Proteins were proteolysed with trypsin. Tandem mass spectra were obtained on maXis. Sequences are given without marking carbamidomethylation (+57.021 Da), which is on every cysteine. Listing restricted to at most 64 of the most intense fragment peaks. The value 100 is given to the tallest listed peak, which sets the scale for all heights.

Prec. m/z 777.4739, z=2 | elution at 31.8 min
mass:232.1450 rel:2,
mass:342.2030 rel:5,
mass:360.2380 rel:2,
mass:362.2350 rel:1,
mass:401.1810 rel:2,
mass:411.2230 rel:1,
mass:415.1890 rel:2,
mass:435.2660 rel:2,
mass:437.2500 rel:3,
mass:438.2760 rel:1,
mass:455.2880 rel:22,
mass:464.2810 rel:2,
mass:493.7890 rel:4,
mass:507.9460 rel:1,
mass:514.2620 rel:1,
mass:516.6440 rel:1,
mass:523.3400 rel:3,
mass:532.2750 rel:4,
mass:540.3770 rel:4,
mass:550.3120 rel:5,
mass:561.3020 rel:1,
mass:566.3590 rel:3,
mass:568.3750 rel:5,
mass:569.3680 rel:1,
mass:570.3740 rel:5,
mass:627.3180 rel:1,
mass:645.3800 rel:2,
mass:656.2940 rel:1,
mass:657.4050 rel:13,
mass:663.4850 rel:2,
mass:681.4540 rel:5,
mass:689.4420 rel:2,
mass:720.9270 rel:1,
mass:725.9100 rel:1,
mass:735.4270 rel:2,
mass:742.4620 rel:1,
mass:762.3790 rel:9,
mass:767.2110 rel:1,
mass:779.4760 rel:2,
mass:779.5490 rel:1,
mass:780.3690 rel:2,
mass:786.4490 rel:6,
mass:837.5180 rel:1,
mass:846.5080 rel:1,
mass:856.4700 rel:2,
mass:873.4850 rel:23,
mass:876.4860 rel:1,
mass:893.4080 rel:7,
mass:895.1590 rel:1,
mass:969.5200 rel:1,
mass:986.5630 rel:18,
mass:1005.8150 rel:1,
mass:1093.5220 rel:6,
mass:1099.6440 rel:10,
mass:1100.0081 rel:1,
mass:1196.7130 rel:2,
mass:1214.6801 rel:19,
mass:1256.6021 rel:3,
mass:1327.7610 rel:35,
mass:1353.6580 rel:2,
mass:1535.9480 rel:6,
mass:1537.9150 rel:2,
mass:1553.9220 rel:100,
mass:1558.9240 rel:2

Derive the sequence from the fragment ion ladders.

Precursor m/z 777.4739, charge 2+, neutral mass 1552.933 Da.

We read the y series from the C-terminus, starting from water plus a proton (19.018):
y2 232.1450: +213.1272 = a gap that may be G + R, or N + V (this step gives no order)
y3 360.2380: +128.0930 = K
y5 570.3740: +210.1360 = a gap that may be L/I + P (this step gives no order)
y6 657.4050: +87.0310 = S
y7 786.4490: +129.0440 = E
y8 873.4850: +87.0360 = S
y9 986.5630: +113.0780 = L/I
y10 1099.6440: +113.0810 = L/I
y11 1214.6801: +115.0361 = D
y12 1327.7610: +113.0809 = L/I
What remains between the final y ion and the whole peptide (MH+)? 226.18 = a mass that would fit L/I + L/I

The b series is read from the N-terminus and starts from a proton (1.007):
b? 455.2880: +454.2807 = a gap, not read here
b? 568.3750: +113.0870 = L/I
b? 681.4540: +113.0790 = L/I

Result: [226.18]LDLLSES[210.1360]K[213.1272], incomplete where a mass is shown. Any L could be I.

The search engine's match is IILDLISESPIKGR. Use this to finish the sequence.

The gap of 226.18 is II, calculated 226.168.
The gap of 210.1360 is PI, calculated 210.137.
The gap of 213.1272 is GR, calculated 213.123.
The peptide's calculated mass is 1552.919 Da.

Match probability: 90%
Assignments: y2+ = 232.1450, y3+ = 360.2380, y5+ = 570.3740, y6+ = 657.4050, y7+ = 786.4490, y8+ = 873.4850, y8++ = 437.2500, y9+ = 986.5630, y9++ = 493.7890, y10+ = 1099.6440, y11+ = 1214.6801, y12+ = 1327.7610, y13++ = 720.9270, b4+ = 455.2880, b5+ = 568.3750, b6+ = 681.4540, y9-NH3+ = 969.5200, a5+ = 540.3770, parent+ = 1553.9220, int(ILD) = 342.2030